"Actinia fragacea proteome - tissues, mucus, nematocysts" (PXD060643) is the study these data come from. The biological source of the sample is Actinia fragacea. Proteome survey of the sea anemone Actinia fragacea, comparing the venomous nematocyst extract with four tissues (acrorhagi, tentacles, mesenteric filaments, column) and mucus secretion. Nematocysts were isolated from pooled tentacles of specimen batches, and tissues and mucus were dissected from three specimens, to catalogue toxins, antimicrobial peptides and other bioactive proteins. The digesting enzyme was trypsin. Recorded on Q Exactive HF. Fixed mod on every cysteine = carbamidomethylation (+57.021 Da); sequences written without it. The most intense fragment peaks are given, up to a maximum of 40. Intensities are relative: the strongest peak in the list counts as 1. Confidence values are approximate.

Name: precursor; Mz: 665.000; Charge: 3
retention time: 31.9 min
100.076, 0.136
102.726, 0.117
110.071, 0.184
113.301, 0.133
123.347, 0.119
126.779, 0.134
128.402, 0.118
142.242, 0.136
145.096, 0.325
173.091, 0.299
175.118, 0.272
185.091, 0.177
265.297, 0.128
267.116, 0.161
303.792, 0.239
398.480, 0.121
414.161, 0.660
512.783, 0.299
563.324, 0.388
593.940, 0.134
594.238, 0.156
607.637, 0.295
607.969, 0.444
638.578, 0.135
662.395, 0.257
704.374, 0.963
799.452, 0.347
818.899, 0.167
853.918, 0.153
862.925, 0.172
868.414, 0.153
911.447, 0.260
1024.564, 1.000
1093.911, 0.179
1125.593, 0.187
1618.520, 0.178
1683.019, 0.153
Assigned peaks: y1 = 175.118, y4 = 563.324, y5 = 662.395, y6 = 799.452, y8 = 1024.564, y8++ = 512.783, y12++ = 704.374, y14++ = 818.899, y16+++ = 607.637, b2 = 173.091, y15-NH3++ = 853.918, a2 = 145.096, internal PS = 185.091, internal PSND = 414.161, imm. H = 110.071, y16+++ iso1 = 607.969
Assignment: ATPSNDPNATPQHVFLQR
Estimated confidence: 90%
Modified residues: none
Theoretical neutral mass: 1991.9813 Da
Cleavages seen: 8 of 17
Measured neutral mass: 1991.978 Da